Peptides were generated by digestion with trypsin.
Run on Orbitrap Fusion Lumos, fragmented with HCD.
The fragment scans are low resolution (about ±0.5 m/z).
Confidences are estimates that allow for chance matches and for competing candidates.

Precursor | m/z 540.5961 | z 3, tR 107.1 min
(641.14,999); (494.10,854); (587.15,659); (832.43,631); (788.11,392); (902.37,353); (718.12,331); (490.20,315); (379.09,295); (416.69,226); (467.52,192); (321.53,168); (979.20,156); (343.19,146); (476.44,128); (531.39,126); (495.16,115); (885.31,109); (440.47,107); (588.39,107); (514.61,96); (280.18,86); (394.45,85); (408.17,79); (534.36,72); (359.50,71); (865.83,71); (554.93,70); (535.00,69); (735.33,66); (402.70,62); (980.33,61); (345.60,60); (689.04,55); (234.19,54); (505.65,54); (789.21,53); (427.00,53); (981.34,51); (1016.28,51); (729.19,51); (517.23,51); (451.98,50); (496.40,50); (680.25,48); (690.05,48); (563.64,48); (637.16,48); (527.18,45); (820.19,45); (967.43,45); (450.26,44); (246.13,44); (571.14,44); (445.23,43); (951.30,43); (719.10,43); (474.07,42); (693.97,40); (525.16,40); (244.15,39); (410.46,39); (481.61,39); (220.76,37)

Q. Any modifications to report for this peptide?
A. No reportable modification.

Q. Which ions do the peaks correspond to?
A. {"379.09": "y(3)", "494.10": "y(4)", "641.14": "y(5)", "788.11": "y(6)", "394.45": "y(6)^2", "902.37": "y(7)", "517.23": "y(8)^2", "244.15": "b(2)", "343.19": "b(3)", "587.15": "b(5)", "718.12": "b(6)", "832.43": "b(7)", "416.69": "b(7)^2", "979.20": "b(8)", "490.20": "b(8)^2", "563.64": "b(9)^2", "885.31": "y(7)-17", "495.16": "y(4)+i", "719.10": "b(6)+i", "789.21": "y(6)+i", "980.33": "b(8)+i"}

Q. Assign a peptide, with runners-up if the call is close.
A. SRVPFMNFFDGFR (0.99)

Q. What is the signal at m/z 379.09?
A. You are looking at y(3) at m/z 379.09, which corresponds to the last 3 residues (GFR), charge 1+.

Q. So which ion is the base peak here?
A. The peak at m/z 641.14 comes from y(5), that is, the last 5 residues (FDGFR), charge 1+.

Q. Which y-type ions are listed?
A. y3, y4, y5, y6, y7 and y8.